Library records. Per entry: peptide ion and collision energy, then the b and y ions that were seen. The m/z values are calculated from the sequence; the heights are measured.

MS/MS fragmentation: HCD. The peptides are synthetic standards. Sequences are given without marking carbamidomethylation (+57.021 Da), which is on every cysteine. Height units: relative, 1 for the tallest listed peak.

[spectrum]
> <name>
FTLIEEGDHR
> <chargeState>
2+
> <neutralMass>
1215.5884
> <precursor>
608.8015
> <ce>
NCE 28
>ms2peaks
picco 1069.527: 0.05 <y9>
picco 1042.484: 0.01 <b9>
picco 968.480: 0.43 <y8>
picco 905.425: 0.01 <b8>
picco 855.396: 0.65 <y7>
picco 742.311: 1.00 <y6>
picco 733.377: 0.01 <b6>
picco 613.269: 0.35 <y5>
picco 604.334: 0.03 <b5>
picco 535.267: 0.21 <y9(2+)>
picco 484.743: 0.42 <y8(2+)>
picco 484.226: 0.21 <y4>
picco 475.292: 0.06 <b4>
picco 428.201: 0.14 <y7(2+)>
picco 427.205: 0.02 <y3>
picco 371.659: 0.04 <y6(2+)>
picco 362.207: 0.20 <b3>
picco 312.178: 0.53 <y2>
picco 249.123: 0.32 <b2>
picco 175.119: 0.08 <y1>

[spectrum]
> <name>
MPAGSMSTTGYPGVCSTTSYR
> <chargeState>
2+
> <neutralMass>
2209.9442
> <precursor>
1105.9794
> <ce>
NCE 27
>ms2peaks
picco 1982.858: 0.03 <y19>
picco 1911.821: 0.02 <y18>
picco 1854.800: 0.02 <y17>
picco 1767.768: 0.06 <y16>
picco 1636.727: 0.15 <y15>
picco 1549.695: 0.11 <y14>
picco 1448.647: 0.15 <y13>
picco 1347.600: 0.23 <y12>
picco 1337.586: 0.02 <b14>
picco 1290.578: 0.09 <y11>
picco 1127.515: 1.00 <y10>
picco 1084.444: 0.19 <b11>
picco 1040.459: 0.14 <y20(2+)>
picco 1030.462: 0.04 <y9>
picco 973.441: 0.02 <y8>
picco 921.380: 0.03 <b10>
picco 874.372: 0.13 <y7>
picco 864.359: 0.04 <b9>
picco 763.311: 0.01 <b8>
picco 714.342: 0.04 <y6>
picco 662.264: 0.04 <b7>
picco 627.310: 0.03 <y5>
picco 575.232: 0.07 <b6>
picco 564.261: 0.02 <y10(2+)>
picco 526.262: 0.03 <y4>
picco 444.191: 0.11 <b5>
picco 425.214: 0.03 <y3>
picco 357.159: 0.03 <b4>
picco 338.182: 0.02 <y2>
picco 300.138: 0.06 <b3>
picco 229.101: 0.02 <b2>
picco 175.119: 0.04 <y1>

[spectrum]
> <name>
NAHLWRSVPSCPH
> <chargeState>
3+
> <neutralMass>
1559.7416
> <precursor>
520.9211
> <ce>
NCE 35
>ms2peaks
picco 1238.610: 0.02 <y10>
picco 1148.596: 0.01 <b10>
picco 1125.526: 0.04 <y9>
picco 964.511: 0.08 <b8>
picco 939.447: 0.01 <y8>
picco 865.443: 0.03 <b7>
picco 778.411: 0.01 <b6>
picco 723.857: 0.02 <y12(2+)>
picco 696.313: 0.02 <y6>
picco 688.338: 0.12 <y11(2+)>
picco 622.310: 0.02 <b5>
picco 619.809: 0.39 <y10(2+)>
picco 597.245: 0.49 <y5>
picco 574.802: 0.04 <b10(2+)>
picco 563.267: 0.27 <y9(2+)>
picco 531.286: 0.03 <b9(2+)>
picco 500.192: 0.10 <y4>
picco 482.759: 0.13 <b8(2+)>
picco 470.227: 0.04 <y8(2+)>
picco 436.230: 0.07 <b4>
picco 433.225: 0.12 <b7(2+)>
picco 413.160: 0.09 <y3>
picco 389.709: 0.07 <b6(2+)>
picco 323.146: 0.24 <b3>
picco 299.126: 0.14 <y5(2+)>
picco 253.130: 1.00 <y2>
picco 186.087: 0.06 <b2>
picco 156.077: 0.63 <y1>

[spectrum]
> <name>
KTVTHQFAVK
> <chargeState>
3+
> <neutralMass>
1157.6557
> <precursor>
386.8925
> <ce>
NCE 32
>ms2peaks
picco 913.489: 0.03 <b8>
picco 842.452: 0.02 <b7>
picco 830.452: 0.34 <y7>
picco 729.404: 0.19 <y6>
picco 695.383: 0.05 <b6>
picco 592.345: 0.26 <y5>
picco 515.788: 0.13 <y9(2+)>
picco 506.782: 0.07 <b9(2+)>
picco 464.287: 0.33 <y4>
picco 457.248: 0.10 <b8(2+)>
picco 430.266: 0.03 <b4>
picco 421.730: 0.10 <b7(2+)>
picco 415.730: 0.40 <y7(2+)>
picco 365.206: 0.29 <y6(2+)>
picco 348.195: 0.22 <b6(2+)>
picco 317.218: 0.18 <y3>
picco 284.166: 0.18 <b5(2+)>
picco 246.181: 0.31 <y2>
picco 230.150: 0.02 <b2>
picco 159.113: 0.02 <y3(2+)>
picco 147.113: 1.00 <y1>